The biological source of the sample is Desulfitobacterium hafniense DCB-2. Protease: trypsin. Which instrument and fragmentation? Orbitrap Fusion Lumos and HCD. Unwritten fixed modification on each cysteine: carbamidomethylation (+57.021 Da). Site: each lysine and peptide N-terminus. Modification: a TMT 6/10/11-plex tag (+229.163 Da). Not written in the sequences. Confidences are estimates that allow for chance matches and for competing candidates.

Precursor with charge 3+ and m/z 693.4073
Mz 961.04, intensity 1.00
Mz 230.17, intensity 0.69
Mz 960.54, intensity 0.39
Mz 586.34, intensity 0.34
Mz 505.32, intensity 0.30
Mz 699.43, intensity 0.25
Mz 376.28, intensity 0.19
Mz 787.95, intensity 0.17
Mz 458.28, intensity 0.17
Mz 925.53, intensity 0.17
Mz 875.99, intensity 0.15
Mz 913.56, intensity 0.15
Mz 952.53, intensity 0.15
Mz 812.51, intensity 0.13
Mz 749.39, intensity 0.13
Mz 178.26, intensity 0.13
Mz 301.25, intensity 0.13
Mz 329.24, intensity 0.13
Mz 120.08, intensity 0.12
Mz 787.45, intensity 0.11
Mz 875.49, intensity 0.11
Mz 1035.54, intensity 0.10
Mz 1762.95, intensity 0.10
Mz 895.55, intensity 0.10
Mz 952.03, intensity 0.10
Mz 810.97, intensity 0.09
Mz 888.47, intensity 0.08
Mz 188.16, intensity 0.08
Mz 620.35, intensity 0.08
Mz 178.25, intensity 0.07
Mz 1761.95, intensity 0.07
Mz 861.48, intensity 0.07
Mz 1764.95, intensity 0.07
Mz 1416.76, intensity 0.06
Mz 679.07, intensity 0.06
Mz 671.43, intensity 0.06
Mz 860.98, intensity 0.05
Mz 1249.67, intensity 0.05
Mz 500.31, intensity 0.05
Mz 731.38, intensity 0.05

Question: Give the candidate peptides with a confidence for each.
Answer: VEQILTIFREDEK
Confidence: 99%
Other contenders: nothing close

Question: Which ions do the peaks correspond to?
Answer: y1 at 376.28; y2 at 505.32; y3 at 620.35; y4 at 749.39; y11^2 at 810.97; y12^2 at 875.49; b1 at 329.24; b2 at 458.28; b3 at 586.34; b4 at 699.43; b5 at 812.51; b6 at 913.56; b11^2 at 787.45; y4-H2O at 731.38; y5-NH3 at 888.47; y6-NH3 at 1035.54; y8-NH3 at 1249.67; b6-H2O at 895.55; a1 at 301.25; a4 at 671.43; immonium F at 120.08; cleaved tag at 230.17; b11^2 13C at 787.95; y12^2 13C at 875.99